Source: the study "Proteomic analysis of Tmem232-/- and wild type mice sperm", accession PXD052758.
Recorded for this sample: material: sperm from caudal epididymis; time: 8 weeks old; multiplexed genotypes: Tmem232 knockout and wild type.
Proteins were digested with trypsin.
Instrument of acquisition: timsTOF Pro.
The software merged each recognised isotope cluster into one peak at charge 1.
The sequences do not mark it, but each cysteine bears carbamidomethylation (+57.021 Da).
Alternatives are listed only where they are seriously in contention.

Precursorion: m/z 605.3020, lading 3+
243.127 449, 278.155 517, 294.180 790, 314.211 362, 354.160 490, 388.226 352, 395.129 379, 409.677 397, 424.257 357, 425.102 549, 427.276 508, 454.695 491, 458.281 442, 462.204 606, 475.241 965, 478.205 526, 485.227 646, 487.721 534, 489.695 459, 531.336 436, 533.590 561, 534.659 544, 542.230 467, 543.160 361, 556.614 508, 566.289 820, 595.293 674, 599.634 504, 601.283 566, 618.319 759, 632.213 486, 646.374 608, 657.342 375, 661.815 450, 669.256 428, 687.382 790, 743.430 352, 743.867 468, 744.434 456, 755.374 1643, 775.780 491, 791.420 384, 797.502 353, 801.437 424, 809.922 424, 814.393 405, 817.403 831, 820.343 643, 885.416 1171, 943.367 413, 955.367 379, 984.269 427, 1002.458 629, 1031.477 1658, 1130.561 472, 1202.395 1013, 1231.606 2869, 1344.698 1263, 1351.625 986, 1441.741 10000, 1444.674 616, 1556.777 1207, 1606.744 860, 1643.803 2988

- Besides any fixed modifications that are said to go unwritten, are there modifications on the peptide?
  None.

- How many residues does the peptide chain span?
  17 residues.

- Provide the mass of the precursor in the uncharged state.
  Applying (m/z − 1.00728) × 3 yields 1812.884 Da.

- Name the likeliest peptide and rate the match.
  GISDPLTVFEHTEAAAR (prob. 0.90)

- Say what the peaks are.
  1441.741: y13, 1643.803: y15, 1231.606: y11, 1031.477: y9, 755.374: y7, 1344.698: y12, 1556.777: y14, 618.319: y6, 601.283: y6-NH3, 599.634: precursor-NH3 3+, 1130.561: y10, 388.226: y4

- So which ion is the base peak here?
  m/z 1441.741 = y13; the last 13 residues (PLTVFEHTEAAAR), charge 1+.

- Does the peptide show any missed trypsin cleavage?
  No missed sites.